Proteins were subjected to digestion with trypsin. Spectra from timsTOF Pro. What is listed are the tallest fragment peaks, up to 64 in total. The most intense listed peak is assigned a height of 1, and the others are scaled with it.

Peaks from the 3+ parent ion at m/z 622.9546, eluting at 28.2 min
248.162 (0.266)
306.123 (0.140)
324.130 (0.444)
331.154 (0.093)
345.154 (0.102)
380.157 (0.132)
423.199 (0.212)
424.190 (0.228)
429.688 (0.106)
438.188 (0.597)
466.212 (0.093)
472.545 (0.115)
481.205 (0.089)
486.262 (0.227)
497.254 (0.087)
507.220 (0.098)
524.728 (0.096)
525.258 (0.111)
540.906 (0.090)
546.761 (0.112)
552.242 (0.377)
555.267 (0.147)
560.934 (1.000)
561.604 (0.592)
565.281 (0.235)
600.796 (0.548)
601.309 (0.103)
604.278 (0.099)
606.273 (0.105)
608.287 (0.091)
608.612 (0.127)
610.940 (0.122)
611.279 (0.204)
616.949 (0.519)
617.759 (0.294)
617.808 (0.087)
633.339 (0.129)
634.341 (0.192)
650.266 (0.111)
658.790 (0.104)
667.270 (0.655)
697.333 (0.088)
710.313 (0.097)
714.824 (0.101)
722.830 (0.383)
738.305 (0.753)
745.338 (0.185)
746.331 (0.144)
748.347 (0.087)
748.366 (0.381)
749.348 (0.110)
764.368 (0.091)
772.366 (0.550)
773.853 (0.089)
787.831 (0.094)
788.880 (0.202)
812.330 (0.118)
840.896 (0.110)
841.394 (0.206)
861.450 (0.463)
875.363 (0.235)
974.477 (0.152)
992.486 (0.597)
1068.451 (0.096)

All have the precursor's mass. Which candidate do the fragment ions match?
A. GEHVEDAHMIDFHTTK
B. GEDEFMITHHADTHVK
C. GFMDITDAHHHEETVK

Best fit: A
How many b and y ions does each candidate match? 19 for A, 1 for B and 0 for C.

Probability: 99%
Fragment matches:
ion	m/z
y2+	248.162
y4+	486.262
y5+	633.339
y6+	748.366
y7+	861.450
y8+	992.486
y9++	565.281
y10++	600.796
y12++	722.830
y13++	772.366
y14++	840.896
y14+++	560.934
b3+	324.130
b4+	423.199
b5+	552.242
b6+	667.270
b7+	738.305
b8+	875.363
b8++	438.188
b11++	617.759
y8-H2O+	974.477
b3-H2O+	306.123
a7+	710.313
precursor-H2O+++	616.949
HVED internal	481.205
y14++ M+1	841.394